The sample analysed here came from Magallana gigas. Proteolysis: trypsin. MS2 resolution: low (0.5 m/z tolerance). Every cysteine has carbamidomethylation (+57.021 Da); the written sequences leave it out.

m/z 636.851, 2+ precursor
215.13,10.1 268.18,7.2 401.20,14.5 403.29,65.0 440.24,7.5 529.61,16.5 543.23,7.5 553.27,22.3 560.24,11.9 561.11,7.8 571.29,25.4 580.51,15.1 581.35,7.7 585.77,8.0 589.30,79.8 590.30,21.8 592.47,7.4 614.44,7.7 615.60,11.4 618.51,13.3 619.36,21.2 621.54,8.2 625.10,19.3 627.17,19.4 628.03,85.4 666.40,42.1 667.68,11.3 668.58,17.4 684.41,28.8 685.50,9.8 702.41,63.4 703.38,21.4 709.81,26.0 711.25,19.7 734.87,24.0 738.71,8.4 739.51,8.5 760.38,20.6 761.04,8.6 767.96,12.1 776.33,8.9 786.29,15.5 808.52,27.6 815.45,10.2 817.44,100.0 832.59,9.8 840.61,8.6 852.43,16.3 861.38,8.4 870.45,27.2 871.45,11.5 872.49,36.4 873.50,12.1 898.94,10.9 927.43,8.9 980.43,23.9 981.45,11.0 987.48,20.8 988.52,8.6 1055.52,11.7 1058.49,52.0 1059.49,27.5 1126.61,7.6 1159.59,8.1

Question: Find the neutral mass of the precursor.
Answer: That works out to 1271.687 Da: (m/z − 1.00728) × 2.

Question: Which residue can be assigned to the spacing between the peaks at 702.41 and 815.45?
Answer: The peaks are 113.04 apart, matching leucine or isoleucine (L/I) with residue mass 113.08.

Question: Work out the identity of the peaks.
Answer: 215.13 = b2, 268.18 = b3-18, 401.20 = b4, 403.29 = y4, 440.24 = b5-18, 543.23 = a6, 553.27 = b6-18, 571.29 = b6 or y5-18, 580.51 = y11(2+), 589.30 = y5, 590.30 = y5 iso1, 628.03 = p-18(2+), 666.40 = b7-18, 684.41 = b7, 685.50 = b7 iso1, 702.41 = y6, 703.38 = y6 iso1, 815.45 = y7, 852.43 = b8-18, 870.45 = b8, 871.45 = b8 iso1, 872.49 = y8, 873.50 = y8 iso1, 927.43 = b9, 987.48 = y9, 988.52 = y9 iso1, 1055.52 = b10, 1058.49 = y10, 1059.49 = y10 iso1, 1126.61 = b11, 1159.59 = y11

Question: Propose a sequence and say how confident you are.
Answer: ITADGLLWGQAK, probability 99%